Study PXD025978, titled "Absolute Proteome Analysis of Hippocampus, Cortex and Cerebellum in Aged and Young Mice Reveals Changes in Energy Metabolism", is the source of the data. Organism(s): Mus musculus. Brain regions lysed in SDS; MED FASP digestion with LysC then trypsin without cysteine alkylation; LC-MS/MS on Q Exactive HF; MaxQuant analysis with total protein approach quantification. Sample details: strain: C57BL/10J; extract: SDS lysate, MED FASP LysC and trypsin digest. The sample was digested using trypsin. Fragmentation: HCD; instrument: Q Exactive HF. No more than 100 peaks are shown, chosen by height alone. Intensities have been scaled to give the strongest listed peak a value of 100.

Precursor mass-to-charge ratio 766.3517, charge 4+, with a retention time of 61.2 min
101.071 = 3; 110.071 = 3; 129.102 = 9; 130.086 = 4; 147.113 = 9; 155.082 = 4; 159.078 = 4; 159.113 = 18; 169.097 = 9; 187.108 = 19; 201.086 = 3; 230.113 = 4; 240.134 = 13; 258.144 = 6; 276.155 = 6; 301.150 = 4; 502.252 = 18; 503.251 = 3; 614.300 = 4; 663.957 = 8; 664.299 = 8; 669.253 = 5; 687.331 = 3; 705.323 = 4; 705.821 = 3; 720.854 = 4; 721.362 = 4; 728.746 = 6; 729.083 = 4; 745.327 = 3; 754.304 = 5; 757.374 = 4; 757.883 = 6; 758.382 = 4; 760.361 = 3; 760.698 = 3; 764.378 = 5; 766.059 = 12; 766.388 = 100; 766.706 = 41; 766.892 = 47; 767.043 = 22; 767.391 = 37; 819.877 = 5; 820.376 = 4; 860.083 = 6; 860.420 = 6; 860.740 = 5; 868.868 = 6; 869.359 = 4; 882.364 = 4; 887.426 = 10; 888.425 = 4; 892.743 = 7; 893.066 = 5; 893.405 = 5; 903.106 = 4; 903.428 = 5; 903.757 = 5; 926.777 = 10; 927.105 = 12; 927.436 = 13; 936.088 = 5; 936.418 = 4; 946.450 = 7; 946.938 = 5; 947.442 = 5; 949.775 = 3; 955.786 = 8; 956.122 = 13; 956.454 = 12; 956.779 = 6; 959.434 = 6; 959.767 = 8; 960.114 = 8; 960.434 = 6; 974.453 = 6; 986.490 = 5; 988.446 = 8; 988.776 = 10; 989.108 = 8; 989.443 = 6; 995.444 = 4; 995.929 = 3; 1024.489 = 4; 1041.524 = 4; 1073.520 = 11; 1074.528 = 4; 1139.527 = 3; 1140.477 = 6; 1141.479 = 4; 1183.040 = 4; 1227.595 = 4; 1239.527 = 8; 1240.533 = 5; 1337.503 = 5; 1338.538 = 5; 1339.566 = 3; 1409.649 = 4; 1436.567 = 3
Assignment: VSAEGEARSVSPGVTQAVVEEHCAS(ph)PEEK (near certain)
Modified residues: phosphorylation on S25
Backbone bonds with an ion: 16 of 28
Neutral mass: 3061.378 Da
Peak labels: [(101.071, "Q immonium"), (110.071, "H immonium"), (129.102, "y1-H2O"), (130.086, "y1-NH3"), (147.113, "y1"), (155.082, "internal PG"), (159.078, "internal SA"), (159.113, "a2"), (169.097, "b2-H2O"), (187.108, "b2"), (201.086, "internal AE"), (230.113, "internal TQ"), (240.134, "b3-H2O"), (258.144, "b3"), (276.155, "y2"), (301.150, "internal TQA"), (502.252, "y4"), (503.251, "y4 iso1"), (614.300, "b13 2+"), (663.957, "y18 3+"), (669.253, "y5"), (705.323, "y13-H3PO4 2+"), (705.821, "y13-H3PO4 2+ iso1"), (745.327, "y7-H3PO4"), (754.304, "y13 2+"), (819.877, "y15-H3PO4 2+"), (820.376, "y15-H3PO4 2+ iso1"), (868.868, "y15 2+"), (882.364, "y8-H3PO4"), (887.426, "b9"), (888.425, "b9 iso1"), (892.743, "y25 3+"), (946.450, "y18-H3PO4 2+"), (959.434, "y27 3+"), (959.767, "y27 3+ iso1"), (986.490, "b10"), (988.446, "y28 3+"), (988.776, "y28 3+ iso1"), (989.108, "y28 3+ iso2"), (989.443, "y28 3+ iso3"), (995.444, "y18 2+"), (1073.520, "b11"), (1074.528, "b11 iso1"), (1140.477, "y10-H3PO4"), (1141.479, "y10-H3PO4 iso1"), (1227.595, "b13"), (1239.527, "y11-H3PO4"), (1240.533, "y11-H3PO4 iso1"), (1337.503, "y11"), (1409.649, "y13-H3PO4"), (1436.567, "y12")]